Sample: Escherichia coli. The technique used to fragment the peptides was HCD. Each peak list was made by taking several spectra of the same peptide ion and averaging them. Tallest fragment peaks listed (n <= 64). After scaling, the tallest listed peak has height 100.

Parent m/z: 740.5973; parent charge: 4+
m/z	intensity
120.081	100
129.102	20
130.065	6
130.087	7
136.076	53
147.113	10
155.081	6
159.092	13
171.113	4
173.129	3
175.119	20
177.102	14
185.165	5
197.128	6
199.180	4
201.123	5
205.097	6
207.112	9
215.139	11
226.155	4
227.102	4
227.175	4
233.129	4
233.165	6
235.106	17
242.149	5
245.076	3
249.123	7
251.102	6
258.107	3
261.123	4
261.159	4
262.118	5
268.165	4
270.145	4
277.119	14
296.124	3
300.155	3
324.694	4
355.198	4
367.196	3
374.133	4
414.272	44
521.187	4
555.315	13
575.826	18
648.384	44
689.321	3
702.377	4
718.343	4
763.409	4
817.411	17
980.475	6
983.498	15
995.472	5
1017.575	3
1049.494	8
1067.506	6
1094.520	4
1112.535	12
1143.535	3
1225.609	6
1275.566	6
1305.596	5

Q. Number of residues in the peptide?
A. Length: 25 residues.

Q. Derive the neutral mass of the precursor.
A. Using (m/z − 1.00728) × 4, the mass is 2958.360 Da.

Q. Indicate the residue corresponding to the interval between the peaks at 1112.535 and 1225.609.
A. Between the peaks lies a gap of 113.074, matching leucine or isoleucine (L/I), for which the residue mass is 113.084.

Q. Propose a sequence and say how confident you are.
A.
#1 KPESIFDYSFEDFEIEGYDPHPGIK | 99%

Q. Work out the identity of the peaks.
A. imm(F) = 120.08, y1-H2O = 129.10, y1-NH3 = 130.09, imm(Y) = 136.08, y1 = 147.11, int(PG) = 155.08, int(GI) = 171.11, int(SI-CO) = 173.13, int(SI) = 201.12, int(SF-CO) = 207.11, b2 = 226.16, int(PE) = 227.10, int(IF-CO) = 233.17, int(SF) = 235.11, int(ED) = 245.08, int(FE-CO) = 249.12, int(YS) = 251.10, int(IF) = 261.16, int(PGI) = 268.17, int(FE) = 277.12, int(IEG) = 300.16, y6²⁺ = 324.69, b3 = 355.20, y4 = 414.27, int(EDFE) = 521.19, b5 = 555.32, y6 = 648.38, int(PESIFD) = 689.32, b6 = 702.38, y7 = 763.41, b7 = 817.41, b8 = 980.48, y9 = 983.50, b9-H2O = 1049.49, b9 = 1067.51, y10-H2O = 1094.52, y10 = 1112.54, y11 = 1225.61

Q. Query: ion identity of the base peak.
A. m/z 120.081 is imm(F): the immonium ion of phenylalanine.

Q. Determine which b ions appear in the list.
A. b2, b3, b5, b6, b7, b8 and b9.